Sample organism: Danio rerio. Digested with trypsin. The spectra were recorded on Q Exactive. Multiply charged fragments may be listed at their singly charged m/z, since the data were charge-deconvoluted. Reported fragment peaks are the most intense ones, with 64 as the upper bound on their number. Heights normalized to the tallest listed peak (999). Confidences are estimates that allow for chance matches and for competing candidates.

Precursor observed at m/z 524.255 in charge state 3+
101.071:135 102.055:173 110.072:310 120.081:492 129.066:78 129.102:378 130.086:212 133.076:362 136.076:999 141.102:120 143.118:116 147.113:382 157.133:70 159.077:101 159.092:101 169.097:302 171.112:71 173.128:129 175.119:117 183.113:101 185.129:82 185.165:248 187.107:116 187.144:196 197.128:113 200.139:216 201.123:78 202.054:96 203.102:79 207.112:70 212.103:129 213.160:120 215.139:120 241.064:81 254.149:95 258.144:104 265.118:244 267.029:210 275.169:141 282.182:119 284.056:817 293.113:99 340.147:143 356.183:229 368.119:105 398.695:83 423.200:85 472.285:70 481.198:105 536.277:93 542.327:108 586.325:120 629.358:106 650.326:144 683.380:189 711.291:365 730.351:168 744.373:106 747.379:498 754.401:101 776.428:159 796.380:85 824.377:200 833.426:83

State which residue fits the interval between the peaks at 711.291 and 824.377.
For a gap of 113.086, the match is leucine or isoleucine (L/I), with residue mass 113.084.

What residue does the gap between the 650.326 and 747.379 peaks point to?
Spacing 97.053 -> proline (P), residue mass 97.053.

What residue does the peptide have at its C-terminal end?
Arginine [R].

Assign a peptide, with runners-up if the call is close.
  TELHDDIPNLM(ox)TR, probability 98%

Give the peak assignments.
747.379 is y6; 711.291 is b6; 110.072 is imm. H; 824.377 is b7; 683.380 is y6-CH4SO; 102.055 is imm. E; 730.351 is y6-NH3; 650.326 is y5; 212.103 is y3 2+; 586.325 is y5-CH4SO; 175.119 is y1; 536.277 is y4; 423.200 is y3; 796.380 is a7; 203.102 is a2; 472.285 is y4-CH4SO

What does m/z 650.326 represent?
The ion at m/z 650.326 is y5, corresponding to the last 5 residues (NLMTR), charge 1+.

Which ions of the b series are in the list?
b6 and b7.

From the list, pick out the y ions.
y1, y3, y4, y5 and y6.

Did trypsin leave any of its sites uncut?
None present.